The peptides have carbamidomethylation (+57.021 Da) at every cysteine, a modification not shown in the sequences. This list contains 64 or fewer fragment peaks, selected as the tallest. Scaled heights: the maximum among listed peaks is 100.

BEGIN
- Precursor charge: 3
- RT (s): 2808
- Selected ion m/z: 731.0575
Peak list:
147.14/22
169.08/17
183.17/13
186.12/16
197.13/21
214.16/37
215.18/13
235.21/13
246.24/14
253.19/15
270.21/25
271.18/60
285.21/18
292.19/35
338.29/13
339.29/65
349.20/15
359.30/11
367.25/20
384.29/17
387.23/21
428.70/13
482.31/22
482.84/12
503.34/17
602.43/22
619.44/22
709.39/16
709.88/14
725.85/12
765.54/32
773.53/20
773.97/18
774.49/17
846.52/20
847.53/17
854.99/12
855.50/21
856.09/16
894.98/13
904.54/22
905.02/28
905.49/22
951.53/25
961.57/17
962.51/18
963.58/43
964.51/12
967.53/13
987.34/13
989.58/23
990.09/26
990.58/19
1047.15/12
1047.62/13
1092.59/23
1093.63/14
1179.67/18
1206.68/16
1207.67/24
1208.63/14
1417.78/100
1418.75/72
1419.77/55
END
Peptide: VNGIVYKPIDMDNLMEIVK
Confidence: confident, 99%
Alternative assignments: none found
Modified residues: none | Intensity explained: 42% | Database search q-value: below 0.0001 | Order not shown by the fragments: V1-N2, P8-I9, N13-L14, M15-E16
Marked peaks: 147.14: y1, 186.12: a2, 197.13: b2-NH3, 214.16: b2, 246.24: y2, 253.19: b3-H2O, 271.18: b3, 359.30: y3, 384.29: b4, 619.44: y5, 709.39: y12^2+, 773.53: y13^2+, 846.52: y7, 854.99: y14^2+, 904.54: y15^2+, 961.57: y8, 989.58: y17^2+, 1092.59: y9, 1093.63: y9 M+1, 1207.67: y10, 1208.63: y10 M+1, 1417.78: y12, 1418.75: y12 M+1

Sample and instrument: Taxonomy: Nitrosopumilus maritimus SCM1. Sample conditions: strain: SCM1; material: whole cells; medium: trace metal clean medium with 1 mM ammonia. The sample was digested using trypsin. Instrument for these spectra: Orbitrap Fusion. The fragment scans are low resolution (about ±0.5 m/z).